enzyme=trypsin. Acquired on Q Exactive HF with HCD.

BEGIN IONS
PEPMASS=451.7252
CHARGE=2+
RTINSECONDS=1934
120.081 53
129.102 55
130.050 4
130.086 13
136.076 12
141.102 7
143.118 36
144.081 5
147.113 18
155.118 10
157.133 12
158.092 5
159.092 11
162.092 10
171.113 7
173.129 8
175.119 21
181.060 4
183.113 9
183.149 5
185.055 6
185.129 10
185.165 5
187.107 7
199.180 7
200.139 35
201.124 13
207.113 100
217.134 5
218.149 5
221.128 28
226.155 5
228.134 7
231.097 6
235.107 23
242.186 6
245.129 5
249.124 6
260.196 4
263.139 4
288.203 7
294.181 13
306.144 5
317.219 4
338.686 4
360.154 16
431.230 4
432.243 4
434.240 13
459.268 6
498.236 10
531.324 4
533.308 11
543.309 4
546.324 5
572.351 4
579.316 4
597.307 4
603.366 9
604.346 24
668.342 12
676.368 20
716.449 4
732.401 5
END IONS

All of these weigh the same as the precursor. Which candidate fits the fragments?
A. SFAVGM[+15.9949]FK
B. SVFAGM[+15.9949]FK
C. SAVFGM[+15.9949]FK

SFAVGM[+15.9949]FK, labeled A.

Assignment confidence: confident, 99%
Fragment ions:
120.081	F immonium
129.102	y1-H2O
130.086	y1-NH3
147.113	y1
207.113	a2
228.134	internal AVG
235.107	b2
294.181	y2
306.144	b3
434.240	y4-CH4SO
498.236	y4
533.308	y5-CH4SO
597.307	y5
604.346	y6-CH4SO
668.342	y6